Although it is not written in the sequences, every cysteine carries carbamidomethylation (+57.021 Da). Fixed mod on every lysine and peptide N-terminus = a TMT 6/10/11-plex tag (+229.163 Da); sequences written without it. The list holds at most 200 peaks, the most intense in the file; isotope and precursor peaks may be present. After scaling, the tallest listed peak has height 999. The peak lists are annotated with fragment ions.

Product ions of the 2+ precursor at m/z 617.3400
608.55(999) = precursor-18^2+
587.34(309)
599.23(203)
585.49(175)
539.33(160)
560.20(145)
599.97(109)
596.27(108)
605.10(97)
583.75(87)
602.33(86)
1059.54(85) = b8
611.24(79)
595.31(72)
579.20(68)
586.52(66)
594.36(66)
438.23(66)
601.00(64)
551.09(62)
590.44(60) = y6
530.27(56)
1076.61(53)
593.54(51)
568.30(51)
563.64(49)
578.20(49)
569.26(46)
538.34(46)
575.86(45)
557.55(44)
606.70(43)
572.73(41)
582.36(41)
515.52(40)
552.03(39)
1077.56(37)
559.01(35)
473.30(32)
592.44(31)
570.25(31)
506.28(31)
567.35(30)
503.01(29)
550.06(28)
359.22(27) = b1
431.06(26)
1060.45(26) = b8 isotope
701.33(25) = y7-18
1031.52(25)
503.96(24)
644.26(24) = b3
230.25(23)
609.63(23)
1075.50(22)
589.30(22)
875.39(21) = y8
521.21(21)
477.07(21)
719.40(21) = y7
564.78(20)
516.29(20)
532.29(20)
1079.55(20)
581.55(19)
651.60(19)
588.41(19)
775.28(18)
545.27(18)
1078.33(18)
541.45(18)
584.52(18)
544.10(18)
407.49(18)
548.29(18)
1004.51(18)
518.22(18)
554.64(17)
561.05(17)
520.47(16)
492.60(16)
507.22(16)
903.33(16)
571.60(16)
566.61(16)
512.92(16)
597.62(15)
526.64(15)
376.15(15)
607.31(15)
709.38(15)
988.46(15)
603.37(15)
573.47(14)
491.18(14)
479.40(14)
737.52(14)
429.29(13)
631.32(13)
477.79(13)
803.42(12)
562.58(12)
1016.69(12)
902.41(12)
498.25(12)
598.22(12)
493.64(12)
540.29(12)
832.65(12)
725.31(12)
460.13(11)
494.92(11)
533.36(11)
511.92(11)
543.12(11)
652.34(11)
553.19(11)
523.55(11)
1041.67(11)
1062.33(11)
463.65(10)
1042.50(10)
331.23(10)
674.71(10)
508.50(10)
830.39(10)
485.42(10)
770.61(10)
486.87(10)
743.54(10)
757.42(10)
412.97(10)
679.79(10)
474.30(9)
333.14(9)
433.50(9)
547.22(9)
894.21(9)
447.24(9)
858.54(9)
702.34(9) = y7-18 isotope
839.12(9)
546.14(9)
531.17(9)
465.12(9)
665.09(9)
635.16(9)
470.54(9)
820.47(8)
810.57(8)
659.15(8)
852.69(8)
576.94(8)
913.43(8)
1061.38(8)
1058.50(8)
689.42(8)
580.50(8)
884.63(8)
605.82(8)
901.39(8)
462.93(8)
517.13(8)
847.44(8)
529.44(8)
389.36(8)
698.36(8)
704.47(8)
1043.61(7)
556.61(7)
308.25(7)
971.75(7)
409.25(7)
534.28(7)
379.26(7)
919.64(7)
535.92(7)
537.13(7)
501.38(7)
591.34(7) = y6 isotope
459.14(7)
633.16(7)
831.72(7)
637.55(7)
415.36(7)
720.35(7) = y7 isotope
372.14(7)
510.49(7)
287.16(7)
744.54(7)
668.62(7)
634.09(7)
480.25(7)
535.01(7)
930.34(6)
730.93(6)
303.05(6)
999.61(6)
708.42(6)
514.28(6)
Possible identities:
#1 ERELGSSAR	95%
Calculated mass: 1232.6676 Da; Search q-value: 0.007; Observed mass: 1232.665 Da

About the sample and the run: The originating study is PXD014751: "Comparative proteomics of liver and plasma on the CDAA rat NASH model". The sample is from Rattus norvegicus. Sample details: strain: Han Wistar (RjHan:WI); time: 12 weeks on diet; diet: CDAA and CSAA animals mixed in one TMT plex. Protease for the digest: trypsin. The peptide ions were fragmented by CID; the mass spectrometer was Orbitrap Fusion Lumos. Fragments were measured at unit resolution, so match them within 0.5 m/z.